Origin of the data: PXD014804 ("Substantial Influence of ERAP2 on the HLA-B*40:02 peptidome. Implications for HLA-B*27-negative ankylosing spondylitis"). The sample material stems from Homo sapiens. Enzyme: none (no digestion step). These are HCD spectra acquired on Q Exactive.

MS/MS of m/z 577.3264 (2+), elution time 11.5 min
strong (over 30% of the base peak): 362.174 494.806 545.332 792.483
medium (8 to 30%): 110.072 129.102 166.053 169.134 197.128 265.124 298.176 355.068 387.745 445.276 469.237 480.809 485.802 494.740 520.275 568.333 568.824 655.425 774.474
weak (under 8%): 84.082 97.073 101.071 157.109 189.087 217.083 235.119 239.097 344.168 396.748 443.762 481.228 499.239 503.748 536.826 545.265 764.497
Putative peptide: REKLKHPVM[Oxidation], 90%
Molecular formula: C50H88N16O13S
Calculated mass: 1152.6437 Da
Error: -4.8 ppm
Explained intensity: 74%
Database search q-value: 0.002
Protein: Proton-activated chloride channel (PACC1, Q9H813)
Protein positions: 93-101
Protein's organism: Homo sapiens
Observed mass: 1152.638 Da
Stretches of unproven order: R1-K5
Peak labels: 84.082: immonium K-NH3, 110.072: immonium H, 166.053: y1, 169.134: int. PV-CO, 197.128: int. PV, 235.119: int. HP, 265.124: y2, 298.176: y3-CH4SO, 362.174: y3, 387.745: b6-H2O²⁺, 396.748: b6²⁺, 445.276: b7²⁺, 485.802: b8-H2O²⁺, 494.806: b8²⁺, 499.239: y4, 545.332: precursor-CH4SO²⁺, 655.425: b5, 774.474: b6-H2O, 792.483: b6